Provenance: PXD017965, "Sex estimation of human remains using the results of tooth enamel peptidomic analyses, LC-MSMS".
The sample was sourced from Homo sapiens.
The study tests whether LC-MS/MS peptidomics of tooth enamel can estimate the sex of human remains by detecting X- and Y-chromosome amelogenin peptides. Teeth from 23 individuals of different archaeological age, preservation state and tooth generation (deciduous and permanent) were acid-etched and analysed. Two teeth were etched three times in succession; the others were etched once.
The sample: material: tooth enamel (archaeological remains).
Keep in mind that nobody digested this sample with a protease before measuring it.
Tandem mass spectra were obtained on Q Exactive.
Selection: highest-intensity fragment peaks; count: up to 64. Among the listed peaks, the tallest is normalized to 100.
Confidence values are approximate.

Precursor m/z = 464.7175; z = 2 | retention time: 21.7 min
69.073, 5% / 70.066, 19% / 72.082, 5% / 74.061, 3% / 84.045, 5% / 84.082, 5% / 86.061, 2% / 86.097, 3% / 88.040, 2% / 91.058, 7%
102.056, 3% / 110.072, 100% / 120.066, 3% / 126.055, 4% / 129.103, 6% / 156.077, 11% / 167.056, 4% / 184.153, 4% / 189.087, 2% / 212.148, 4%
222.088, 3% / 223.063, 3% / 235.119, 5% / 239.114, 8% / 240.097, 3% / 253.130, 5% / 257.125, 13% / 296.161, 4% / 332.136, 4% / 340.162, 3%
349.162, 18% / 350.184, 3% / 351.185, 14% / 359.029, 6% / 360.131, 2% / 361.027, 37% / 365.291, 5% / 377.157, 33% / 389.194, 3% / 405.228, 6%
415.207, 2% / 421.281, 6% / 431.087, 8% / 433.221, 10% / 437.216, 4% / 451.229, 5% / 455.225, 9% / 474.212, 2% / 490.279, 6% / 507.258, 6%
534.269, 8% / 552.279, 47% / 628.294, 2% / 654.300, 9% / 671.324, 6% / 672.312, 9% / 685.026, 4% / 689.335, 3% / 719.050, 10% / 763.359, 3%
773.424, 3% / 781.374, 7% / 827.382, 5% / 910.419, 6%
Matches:
#1 [Gln->pyro-Glu]-QQHPPTHT (confidence 0.99)
Formula: C40H57N13O13
Theoretical neutral mass: 927.4199 Da
Precursor mass error: +0.6 ppm
Explained intensity: 60%
Cleavages seen: 5 of 7
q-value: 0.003
Neutral mass: 927.420 Da
Labelled peaks:
imm(P)	70.066
imm(T)	74.061
a1	84.045
y1-H2O	102.056
imm(H)	110.072
y1	120.066
b2-H2O	222.088
internal HP	235.119
y2-H2O	239.114
b2	240.097
y2	257.125
internal PPT	296.161
y3-H2O	340.162
a3	349.162
b3-NH3	360.131
b3	377.157
internal HPPT	433.221
y4-H2O	437.216
y4	455.225
b4	474.212
y5-H2O	534.269
y5	552.279
b6-H2O	654.300
y6-H2O	671.324
b6	672.312
y6	689.335